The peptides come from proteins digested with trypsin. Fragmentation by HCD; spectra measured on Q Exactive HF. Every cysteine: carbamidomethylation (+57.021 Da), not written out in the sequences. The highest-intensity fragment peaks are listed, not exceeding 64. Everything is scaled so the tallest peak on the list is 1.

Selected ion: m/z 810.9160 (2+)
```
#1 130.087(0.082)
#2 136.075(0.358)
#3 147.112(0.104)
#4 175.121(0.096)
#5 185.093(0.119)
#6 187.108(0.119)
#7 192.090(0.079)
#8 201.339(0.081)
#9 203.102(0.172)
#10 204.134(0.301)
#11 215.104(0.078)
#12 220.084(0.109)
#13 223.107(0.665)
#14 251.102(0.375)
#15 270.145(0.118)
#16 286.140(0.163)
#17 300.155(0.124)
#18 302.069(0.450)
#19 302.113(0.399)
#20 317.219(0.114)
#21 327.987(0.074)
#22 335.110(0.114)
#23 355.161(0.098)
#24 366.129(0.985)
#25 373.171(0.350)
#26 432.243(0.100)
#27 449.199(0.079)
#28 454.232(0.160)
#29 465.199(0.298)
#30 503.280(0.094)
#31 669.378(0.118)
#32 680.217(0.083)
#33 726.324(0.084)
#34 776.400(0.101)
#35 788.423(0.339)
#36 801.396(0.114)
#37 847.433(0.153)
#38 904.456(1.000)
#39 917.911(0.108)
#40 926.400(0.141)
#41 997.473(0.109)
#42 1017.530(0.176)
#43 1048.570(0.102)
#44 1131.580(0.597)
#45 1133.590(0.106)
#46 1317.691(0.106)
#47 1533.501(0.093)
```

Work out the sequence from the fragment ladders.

With m/z 810.9160 and charge 2+, the precursor has a neutral mass of 1619.817 Da.

The y ladder begins at 19.018 (water plus a proton) and is read from the C-terminus:
y1 147.112: +128.094 = K
y2 204.134: +57.022 = G
y3 317.219: +113.085 = L/I
y4 432.243: +115.024 = D
y5 503.280: +71.037 = A
y7 776.400: +273.120 = maybe C(+57.02) + L/I, or S + W; order not shown
y8 847.433: +71.033 = A
y9 904.456: +57.023 = G
y10 1017.530: +113.074 = L/I
y11 1131.580: +114.050 = N
y13 1317.691: +186.111 = maybe S + V; order not shown
Step from the last y ion to MH+: 303.13 = maybe M(+15.99) + R; order not shown

The steps fix [303.13][186.111]NLGA[273.120]ADLGK, where a mass stands for residues that they leave open. Read L as L or I.

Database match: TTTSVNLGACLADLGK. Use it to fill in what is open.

- TTT: calculated 303.143, observed 303.13
- SV: calculated 186.100, observed 186.111
- C[Carbamidomethyl]L: calculated 273.115, observed 273.120
Total: 1619.819 Da calculated, 1619.817 Da from the precursor.

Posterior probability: 0.99
Annotated peaks: y1-17 130.087, y1 147.112, b2-18 185.093, y2-17 187.108, b2 203.102, y2 204.134, b3-18 286.140, LAD internal 300.155, y3 317.219, b4-18 373.171, y4 432.243, y5 503.280, y7 776.400, y8 847.433, y9 904.456, y10 1017.530, y11 1131.580, y13 1317.691